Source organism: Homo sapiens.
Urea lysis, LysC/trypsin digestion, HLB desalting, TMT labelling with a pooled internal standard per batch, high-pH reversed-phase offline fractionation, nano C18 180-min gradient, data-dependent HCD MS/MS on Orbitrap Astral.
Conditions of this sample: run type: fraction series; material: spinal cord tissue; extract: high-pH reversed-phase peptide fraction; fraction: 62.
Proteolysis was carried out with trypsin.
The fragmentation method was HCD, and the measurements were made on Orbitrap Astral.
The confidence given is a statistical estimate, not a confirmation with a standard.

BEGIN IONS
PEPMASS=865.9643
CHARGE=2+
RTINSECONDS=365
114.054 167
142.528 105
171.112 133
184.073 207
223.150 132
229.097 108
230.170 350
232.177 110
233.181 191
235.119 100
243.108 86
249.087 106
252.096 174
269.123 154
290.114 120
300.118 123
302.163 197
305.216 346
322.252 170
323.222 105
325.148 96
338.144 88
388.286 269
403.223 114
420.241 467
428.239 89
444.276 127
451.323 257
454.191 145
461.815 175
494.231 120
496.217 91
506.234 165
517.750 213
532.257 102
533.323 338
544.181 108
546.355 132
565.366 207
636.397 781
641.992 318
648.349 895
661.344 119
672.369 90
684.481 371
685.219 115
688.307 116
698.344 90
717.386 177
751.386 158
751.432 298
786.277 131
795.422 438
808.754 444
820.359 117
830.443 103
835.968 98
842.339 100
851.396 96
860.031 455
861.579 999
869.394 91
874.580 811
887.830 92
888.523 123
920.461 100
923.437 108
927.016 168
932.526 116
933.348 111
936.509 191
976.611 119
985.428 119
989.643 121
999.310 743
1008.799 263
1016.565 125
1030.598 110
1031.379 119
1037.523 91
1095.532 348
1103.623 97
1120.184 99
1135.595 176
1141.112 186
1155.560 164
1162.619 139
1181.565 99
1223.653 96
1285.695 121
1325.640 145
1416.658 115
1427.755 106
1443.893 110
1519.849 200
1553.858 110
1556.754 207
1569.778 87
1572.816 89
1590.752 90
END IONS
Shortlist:
1) (tmtpro)-DLDFANDANK(tmtpro)	0.99
Modifications: a TMTpro tag on the N-terminus and a TMTpro tag on K10
Chemical formula: C63[13C]14H121N15[15N]4O25
Calculated mass: 1729.9132 Da
Matched intensity: 24%
Cleavages seen: 8 of 9
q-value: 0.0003
Species: Homo sapiens
Neutral mass: 1729.914 Da
Stretches of unproven order: A5-N6
Peaks accounted for: [(451.323, "y1"), (565.366, "y2"), (636.397, "y3"), (751.432, "y4"), (936.509, "y6"), (420.241, "b1"), (533.323, "b2"), (648.349, "b3"), (795.422, "b4"), (1095.532, "b7"), (1181.565, "y8-NH3"), (305.216, "cleaved tag")]